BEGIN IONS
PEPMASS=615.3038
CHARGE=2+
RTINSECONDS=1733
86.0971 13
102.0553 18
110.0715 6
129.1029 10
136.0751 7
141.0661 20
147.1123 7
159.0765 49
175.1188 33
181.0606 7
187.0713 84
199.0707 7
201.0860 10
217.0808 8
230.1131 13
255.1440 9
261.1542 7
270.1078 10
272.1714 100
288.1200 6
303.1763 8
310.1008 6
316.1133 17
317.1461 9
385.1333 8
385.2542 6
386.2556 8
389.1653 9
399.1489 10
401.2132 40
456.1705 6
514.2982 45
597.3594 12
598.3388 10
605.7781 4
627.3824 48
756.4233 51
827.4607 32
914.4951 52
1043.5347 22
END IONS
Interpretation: GEESAELLEPR
Match probability: 99%
Modified residues: none
Mass error: -0.4 ppm
Explained intensity: 79%
Bond coverage: 9 of 10
Protein match: Carboxypeptidase Q (PSYICH_LOCUS3132, A0A9P0CGI2)
Neutral mass: 1228.593 Da
Matched peaks: y2 = 272.1714; b2 = 187.0713; y8 = 914.4951; y6 = 756.4233; a2 = 159.0765; y5 = 627.3824; y4 = 514.2982; y3 = 401.2132; y1 = 175.1188; y7 = 827.4607; y9 = 1043.5347; imm E = 102.0553; b3 = 316.1133; imm L/I = 86.0971; internal-AE = 201.0860; y2-17 = 255.1440; b4-18 = 385.1333; internal-ES = 217.0808; internal-ES-18 = 199.0707; a3 = 288.1200; b5-18 = 456.1705

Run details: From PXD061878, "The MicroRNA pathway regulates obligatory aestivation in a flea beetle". Species sampled: Psylliodes chrysocephalus. Recorded for this sample: material: whole body, adult females (pool of 4). Proteins were subjected to digestion with trypsin. Instrument and fragmentation method: Q Exactive, HCD.